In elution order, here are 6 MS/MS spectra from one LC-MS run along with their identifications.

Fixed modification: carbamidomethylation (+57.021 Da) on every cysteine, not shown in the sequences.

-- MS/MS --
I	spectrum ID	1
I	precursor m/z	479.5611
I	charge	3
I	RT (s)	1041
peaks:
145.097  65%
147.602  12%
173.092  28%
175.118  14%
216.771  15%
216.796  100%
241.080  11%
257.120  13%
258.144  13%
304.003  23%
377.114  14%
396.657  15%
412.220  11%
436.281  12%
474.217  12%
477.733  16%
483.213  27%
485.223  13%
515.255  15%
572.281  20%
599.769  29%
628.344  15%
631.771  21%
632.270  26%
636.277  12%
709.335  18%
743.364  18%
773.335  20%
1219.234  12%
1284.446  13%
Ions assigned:
  175.118 y1
  515.255 y4
  628.344 y5
  743.364 y6
  477.733 y8++
  483.213 b4
  396.657 b7-NH3++
Top candidate: KGCHPNDIENPR
Assignment confidence: probable
Mods: only the fixed ones | Elemental formula: C58H93N21O20S | Theoretical neutral mass: 1435.6626 Da | Organism: Bos taurus

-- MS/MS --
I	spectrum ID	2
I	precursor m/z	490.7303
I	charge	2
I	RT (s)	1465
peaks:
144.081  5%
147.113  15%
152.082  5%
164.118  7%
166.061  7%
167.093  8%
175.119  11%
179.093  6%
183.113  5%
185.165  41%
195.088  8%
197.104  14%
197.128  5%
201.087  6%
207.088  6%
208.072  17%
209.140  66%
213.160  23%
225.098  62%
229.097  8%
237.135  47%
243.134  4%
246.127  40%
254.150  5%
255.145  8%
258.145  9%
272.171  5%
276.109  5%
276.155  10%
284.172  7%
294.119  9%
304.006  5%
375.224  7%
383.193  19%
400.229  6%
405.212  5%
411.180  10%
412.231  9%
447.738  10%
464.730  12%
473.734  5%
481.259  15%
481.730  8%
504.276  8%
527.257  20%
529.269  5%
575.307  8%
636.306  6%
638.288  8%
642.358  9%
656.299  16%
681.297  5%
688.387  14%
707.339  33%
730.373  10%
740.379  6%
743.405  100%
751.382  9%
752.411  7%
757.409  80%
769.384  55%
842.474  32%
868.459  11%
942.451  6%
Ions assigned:
  147.113 y1
  636.306 y5
  707.339 y6
  246.127 a2
  481.730 precursor-H2O++
Top candidate: CIACETVK
Assignment confidence: probable
Mods: only the fixed ones | Elemental formula: C39H69N11O14S2 | Theoretical neutral mass: 979.4467 Da | Organism: Bos taurus
Likely co-fragmented peptide: HVTLEQPR/2 at m/z 490.27, with y1 175.119, b2 237.135, y2 272.171, y3 400.229, y4 529.269, y5 642.358, y6 743.405, y7 842.474

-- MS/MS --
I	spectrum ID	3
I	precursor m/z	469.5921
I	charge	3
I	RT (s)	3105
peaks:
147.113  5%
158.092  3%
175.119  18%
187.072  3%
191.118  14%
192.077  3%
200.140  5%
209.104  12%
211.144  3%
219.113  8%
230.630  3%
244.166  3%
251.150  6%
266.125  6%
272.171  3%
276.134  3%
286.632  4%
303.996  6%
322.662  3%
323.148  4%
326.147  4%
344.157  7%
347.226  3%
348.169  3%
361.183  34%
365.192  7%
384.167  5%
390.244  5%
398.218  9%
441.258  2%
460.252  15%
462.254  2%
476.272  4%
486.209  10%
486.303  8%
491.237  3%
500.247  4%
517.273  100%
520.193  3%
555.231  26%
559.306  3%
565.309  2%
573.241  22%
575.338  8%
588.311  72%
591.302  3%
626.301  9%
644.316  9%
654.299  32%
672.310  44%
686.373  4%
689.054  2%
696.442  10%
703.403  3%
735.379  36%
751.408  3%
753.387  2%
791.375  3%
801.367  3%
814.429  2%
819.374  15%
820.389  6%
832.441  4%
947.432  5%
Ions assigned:
  147.113 y1
  347.226 y3
  476.272 y4
  703.403 y6
  266.125 b2
  365.192 b3
  462.254 b4
  575.338 b5
  832.441 b7
  348.169 b3-NH3
  686.373 b6-H2O
  814.429 b7-H2O
Top candidate: QHVPLEQVESLK
Assignment confidence: probable
Mods: none | Elemental formula: C62H103N17O20 | Theoretical neutral mass: 1405.7565 Da | Organism: Bos taurus

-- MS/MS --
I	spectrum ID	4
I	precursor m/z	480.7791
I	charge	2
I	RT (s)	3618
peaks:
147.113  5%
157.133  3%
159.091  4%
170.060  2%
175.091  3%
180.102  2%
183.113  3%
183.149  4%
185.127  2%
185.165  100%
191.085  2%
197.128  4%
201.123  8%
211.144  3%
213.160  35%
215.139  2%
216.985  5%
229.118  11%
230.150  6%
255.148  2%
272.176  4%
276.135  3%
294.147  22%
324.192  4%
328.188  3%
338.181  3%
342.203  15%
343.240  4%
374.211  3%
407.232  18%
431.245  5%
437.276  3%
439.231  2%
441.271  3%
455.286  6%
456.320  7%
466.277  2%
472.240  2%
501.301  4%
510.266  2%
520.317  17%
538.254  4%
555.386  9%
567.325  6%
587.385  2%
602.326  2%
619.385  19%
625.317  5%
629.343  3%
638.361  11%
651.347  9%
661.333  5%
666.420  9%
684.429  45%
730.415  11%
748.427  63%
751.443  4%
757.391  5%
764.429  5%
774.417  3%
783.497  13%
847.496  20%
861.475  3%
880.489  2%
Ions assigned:
  338.181 y2
  538.254 y4
  651.347 y5
  764.429 y6
  861.475 y7
  431.245 y7++
  197.128 b2
  374.211 y6-NH3++
Top candidate: VPLLAEYR
Assignment confidence: probable
Mods: none | Elemental formula: C45H73N11O12 | Theoretical neutral mass: 959.5440 Da | Organism: Bos taurus
Likely co-fragmented peptide: IVEVLLM[Oxidation]K/2 at m/z 480.79, with y1 147.113, b2 213.160, y2 294.147, b3 342.203, y3 407.232, b4 441.271, y4 520.317, y5 619.385, y6 748.427, y7 847.496

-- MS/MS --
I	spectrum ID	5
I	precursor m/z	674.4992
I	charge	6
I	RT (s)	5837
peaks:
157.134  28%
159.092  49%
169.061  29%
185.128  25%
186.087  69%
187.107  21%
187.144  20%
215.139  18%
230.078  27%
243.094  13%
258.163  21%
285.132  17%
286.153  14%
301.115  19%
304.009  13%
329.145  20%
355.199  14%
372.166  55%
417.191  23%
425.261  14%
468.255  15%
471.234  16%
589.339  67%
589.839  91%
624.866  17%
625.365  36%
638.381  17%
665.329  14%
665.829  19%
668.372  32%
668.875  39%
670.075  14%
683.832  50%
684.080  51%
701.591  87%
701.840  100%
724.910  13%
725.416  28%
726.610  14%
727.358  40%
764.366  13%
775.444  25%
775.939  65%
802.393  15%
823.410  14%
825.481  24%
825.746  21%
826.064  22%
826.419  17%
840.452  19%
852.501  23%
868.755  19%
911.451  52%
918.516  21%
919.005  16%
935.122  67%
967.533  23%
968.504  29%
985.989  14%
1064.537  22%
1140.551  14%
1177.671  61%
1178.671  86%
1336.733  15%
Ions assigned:
  417.191 y7++
  764.366 y19+++
  825.746 y21+++
  868.755 y22+++
  911.451 y24+++
  935.122 y25+++
  185.128 b2
  727.358 b7
  840.452 b8
  1140.551 b11
  823.410 b8-NH3
  157.134 a2
Top candidate: ALINADELANDVAGAEALLDRHQEHKGEIDAHEDSFK
Assignment confidence: probable
Mods: none | Elemental formula: C172H269N51O62 | Theoretical neutral mass: 4040.9464 Da | Organism: Bos taurus
Likely co-fragmented peptide: GQWVTLSAPLDTINVHLR/3 at m/z 674.04, with b2 186.087, b3 372.166, y3 425.261, b4 471.234, y7 852.501, y8 967.533, y10 1177.671

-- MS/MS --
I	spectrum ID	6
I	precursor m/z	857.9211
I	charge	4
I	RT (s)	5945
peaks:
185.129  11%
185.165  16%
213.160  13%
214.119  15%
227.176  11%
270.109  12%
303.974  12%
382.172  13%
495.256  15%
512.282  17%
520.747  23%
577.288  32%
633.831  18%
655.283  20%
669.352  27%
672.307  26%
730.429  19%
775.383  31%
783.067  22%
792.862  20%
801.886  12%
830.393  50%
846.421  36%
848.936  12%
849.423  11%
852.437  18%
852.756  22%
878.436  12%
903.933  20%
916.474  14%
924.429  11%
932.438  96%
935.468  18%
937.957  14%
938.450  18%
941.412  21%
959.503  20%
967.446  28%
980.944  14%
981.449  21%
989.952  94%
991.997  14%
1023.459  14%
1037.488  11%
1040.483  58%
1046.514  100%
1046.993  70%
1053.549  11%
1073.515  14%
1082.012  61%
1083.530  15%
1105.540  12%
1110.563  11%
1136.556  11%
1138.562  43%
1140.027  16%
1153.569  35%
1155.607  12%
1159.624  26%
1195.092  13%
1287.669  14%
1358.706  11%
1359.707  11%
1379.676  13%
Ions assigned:
  730.429 y6
  916.474 y8
  1053.549 y9
  801.886 y14++
  830.393 y15++
  903.933 y16++
  932.438 y17++
  989.952 y18++
  1082.012 y20++
  1138.562 y21++
  1195.092 y22++
  214.119 b3
  512.282 b6
  672.307 b7
  941.412 b10
  1040.483 b11
  1153.569 b12
  792.862 y14-H2O++
  980.944 y18-H2O++
  981.449 y18-NH3++
  1037.488 y19-H2O++
  1073.515 y20-NH3++
  382.172 b5-NH3
  495.256 b6-NH3
  655.283 b7-NH3
  1023.459 b11-NH3
  1136.556 b12-NH3
  185.129 internal LA
  185.165 internal VI-CO
  213.160 internal VI
  227.176 internal IL
  270.109 internal PGD
Top candidate: AAAANLCPGDVILAIDGFGTESMTHADAQDRIK
Assignment confidence: probable
Mods: only the fixed ones | Elemental formula: C145H234N42O50S2 | Theoretical neutral mass: 3427.6500 Da | Organism: Bos taurus
Likely co-fragmented peptide: GLGEAQLSLAGDVDELK/2 at m/z 857.95, with y7 775.383, y8 846.421, y9 959.503, y11 1159.624

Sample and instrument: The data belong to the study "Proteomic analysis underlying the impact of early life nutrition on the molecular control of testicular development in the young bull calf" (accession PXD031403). Sampled organism(s): Bos taurus. Sample conditions: material: testes parenchyma. Proteolysis: trypsin. The fragmentation method was HCD, and the measurements were made on Q Exactive.